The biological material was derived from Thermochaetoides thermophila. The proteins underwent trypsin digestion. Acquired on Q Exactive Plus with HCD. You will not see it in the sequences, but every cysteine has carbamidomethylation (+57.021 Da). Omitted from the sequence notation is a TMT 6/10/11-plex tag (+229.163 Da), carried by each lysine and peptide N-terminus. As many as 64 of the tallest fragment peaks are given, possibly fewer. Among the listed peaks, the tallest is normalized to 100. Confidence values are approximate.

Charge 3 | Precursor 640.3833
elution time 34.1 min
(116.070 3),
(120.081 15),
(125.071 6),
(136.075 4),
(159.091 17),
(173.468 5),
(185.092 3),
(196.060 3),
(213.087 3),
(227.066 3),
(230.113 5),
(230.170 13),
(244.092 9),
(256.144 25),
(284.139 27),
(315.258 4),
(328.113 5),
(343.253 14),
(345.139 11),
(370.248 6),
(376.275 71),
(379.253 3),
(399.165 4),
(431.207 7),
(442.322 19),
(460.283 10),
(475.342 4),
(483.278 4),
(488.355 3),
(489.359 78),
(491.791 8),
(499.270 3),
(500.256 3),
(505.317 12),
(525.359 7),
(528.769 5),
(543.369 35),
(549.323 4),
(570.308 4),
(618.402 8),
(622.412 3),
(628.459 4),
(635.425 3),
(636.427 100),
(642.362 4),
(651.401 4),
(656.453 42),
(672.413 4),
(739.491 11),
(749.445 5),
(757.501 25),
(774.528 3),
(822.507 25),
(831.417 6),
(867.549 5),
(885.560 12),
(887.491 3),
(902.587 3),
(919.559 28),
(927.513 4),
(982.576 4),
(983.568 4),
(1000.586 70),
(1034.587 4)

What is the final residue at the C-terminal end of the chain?
Lysine, i.e. K.

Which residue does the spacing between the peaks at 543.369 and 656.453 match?
Delta = 113.084; match: leucine or isoleucine (L/I) (residue mass 113.084).

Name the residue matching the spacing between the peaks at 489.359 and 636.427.
That is a gap of 147.068, so it matches phenylalanine (F) (residue mass 147.068).

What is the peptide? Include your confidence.
1. LVTLTQDPWFIK, probability 0.99

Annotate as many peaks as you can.
120.081 is F immonium, 159.091 is W immonium, 185.092 is int. DP-28, 213.087 is int. DP, 230.113 is int. TQ, 230.170 is intact tag, 244.092 is int. QD, 256.144 is int. PW-28, 284.139 is int. PW, 315.258 is a1, 343.253 is b1, 345.139 is int. TQD, 376.275 is y1, 399.165 is int. DPW, 431.207 is int. PWF, 442.322 is b2, 460.283 is y5(2+), 489.359 is y2, 525.359 is b3-18, 543.369 is b3, 628.459 is a4, 636.427 is y3, 656.453 is b4, 739.491 is b5-18, 757.501 is b5, 822.507 is y4, 867.549 is b6-18, 885.560 is b6, 919.559 is y5, 982.576 is b7-18, 983.568 is b7-17, 1000.586 is b7, 1034.587 is y6

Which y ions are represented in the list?
y1, y2, y3, y4, y5 and y6.

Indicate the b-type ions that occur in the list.
b1, b2, b3, b4, b5, b6 and b7.

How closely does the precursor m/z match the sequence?
theoretical_mz=640.3851; error=-2.8 ppm.